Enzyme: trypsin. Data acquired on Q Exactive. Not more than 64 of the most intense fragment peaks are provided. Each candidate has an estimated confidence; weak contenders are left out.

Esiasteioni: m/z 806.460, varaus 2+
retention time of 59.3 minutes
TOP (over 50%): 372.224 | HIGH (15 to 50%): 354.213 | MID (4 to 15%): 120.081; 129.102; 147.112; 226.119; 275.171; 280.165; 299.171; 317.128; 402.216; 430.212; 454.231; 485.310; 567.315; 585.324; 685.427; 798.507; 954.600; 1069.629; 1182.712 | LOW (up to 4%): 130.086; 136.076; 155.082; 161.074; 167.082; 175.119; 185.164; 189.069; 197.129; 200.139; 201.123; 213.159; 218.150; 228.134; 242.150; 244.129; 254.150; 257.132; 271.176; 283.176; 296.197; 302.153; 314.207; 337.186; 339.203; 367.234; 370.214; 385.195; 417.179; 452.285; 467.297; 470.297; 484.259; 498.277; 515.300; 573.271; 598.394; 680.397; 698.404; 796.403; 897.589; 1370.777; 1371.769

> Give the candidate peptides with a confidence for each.
AGIGMLDGVLSLIPGAK
Assignment confidence: 99%

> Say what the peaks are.
129.102,y1-H2O
130.086,y1-NH3
147.112,y1
155.082,PG internal
161.074,GM-CO internal
185.164,VL-CO internal
189.069,GM internal
200.139,y2-H2O
201.123,y2-NH3
213.159,VL internal
218.150,y2
226.119,PGA internal
228.134,GIG internal
242.150,b3
271.176,a4
275.171,y3
296.197,LSL-H2O internal
299.171,b4
302.153,IGM internal
314.207,LSL internal
339.203,IPGA internal
354.213,y4-H2O
372.224,y4
402.216,a5
417.179,GMLD internal
430.212,b5
485.310,y5
598.394,y6
685.427,y7
796.403,b9-H2O
798.507,y8
897.589,y9
954.600,y10
1069.629,y11
1182.712,y12
1370.777,y14
1371.769,y14 isotope